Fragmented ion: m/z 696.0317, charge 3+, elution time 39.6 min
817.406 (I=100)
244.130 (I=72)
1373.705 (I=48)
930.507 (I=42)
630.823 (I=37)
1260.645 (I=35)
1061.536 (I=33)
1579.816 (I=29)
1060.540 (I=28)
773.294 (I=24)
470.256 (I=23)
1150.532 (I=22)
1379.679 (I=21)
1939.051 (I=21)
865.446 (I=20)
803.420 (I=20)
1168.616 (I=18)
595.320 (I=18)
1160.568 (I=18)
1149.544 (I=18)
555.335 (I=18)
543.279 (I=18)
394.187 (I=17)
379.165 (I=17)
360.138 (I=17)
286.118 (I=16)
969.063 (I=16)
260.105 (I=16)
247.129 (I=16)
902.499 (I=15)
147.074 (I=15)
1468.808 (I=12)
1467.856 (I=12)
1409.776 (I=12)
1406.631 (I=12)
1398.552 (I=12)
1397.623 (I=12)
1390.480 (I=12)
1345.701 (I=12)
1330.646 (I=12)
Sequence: M[Oxidation]RMATPLLMQALPMGALPQ
Reliability: 50%
Other candidates: MRM[Oxidation]ATPLLMQALPMGALPQ (confidence 45%)
Source protein: HLA class II histocompatibility antigen gamma chain (CD74, P04233) | Position in protein: 107-125 | Organism: Homo sapiens | Observed mass: 2085.073 Da
Peak labels for the first candidate: 147.074 = y1 | 244.130 = y2 | 543.279 = b5-CH4SO | 630.823 = b11++ | 817.406 = b7 | 865.446 = b16++ | 902.499 = a8 | 930.507 = b8 | 1061.536 = b9 | 1260.645 = b11 | 1373.705 = b12 | 1939.051 = y18

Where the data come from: The origin of the sample is Homo sapiens. The sample: run type: fraction series; strain: IHW09093; material: HLA-homozygous B lymphoblastoid cells; medium: RPMI with 15% fetal bovine serum and sodium pyruvate; extract: HLA-DQ-bound peptides (SPVL3 antibody affinity eluate); fraction: RP-HPLC fraction 26. These peptides were analyzed without prior protease digestion. Data were collected on TripleTOF 5600.